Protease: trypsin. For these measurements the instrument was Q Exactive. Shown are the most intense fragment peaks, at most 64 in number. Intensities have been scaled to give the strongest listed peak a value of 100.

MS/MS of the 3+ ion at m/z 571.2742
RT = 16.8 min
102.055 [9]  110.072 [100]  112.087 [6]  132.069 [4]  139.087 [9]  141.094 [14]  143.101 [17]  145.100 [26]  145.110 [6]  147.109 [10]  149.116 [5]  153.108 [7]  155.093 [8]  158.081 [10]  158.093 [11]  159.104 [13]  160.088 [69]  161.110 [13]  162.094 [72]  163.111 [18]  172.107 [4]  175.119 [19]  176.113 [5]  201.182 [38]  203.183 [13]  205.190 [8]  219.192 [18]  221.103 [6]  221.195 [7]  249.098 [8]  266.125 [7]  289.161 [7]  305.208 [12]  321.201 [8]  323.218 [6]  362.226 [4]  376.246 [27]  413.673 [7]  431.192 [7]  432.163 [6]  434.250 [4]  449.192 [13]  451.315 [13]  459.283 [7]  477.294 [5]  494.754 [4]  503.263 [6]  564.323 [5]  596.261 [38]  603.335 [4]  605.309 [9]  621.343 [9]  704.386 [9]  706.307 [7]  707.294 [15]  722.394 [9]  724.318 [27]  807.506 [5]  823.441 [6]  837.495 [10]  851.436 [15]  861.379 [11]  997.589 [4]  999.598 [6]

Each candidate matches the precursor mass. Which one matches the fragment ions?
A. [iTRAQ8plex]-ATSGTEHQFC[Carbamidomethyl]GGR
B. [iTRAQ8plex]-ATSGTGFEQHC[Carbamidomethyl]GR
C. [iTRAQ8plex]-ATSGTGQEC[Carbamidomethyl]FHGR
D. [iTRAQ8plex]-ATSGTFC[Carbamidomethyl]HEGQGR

A = [iTRAQ8plex]-ATSGTEHQFC[Carbamidomethyl]GGR. b and y ions matched to peaks: 14 for A, 6 for B, 6 for C and 6 for D.

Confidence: 0.99
Ion assignments:
imm(E)	102.06
imm(H)	110.07
imm(R-NH3)	112.09
y1-NH3	158.09
y1	175.12
y3	289.16
b1	376.25
y7++	431.19
y4-NH3	432.16
y4	449.19
b2-H2O	459.28
b2	477.29
b7++	494.75
b3	564.32
y5	596.26
b4-H2O	603.34
b4	621.34
b5-H2O	704.39
y6-NH3	707.29
b5	722.39
y6	724.32
a6	823.44
b6	851.44
y7	861.38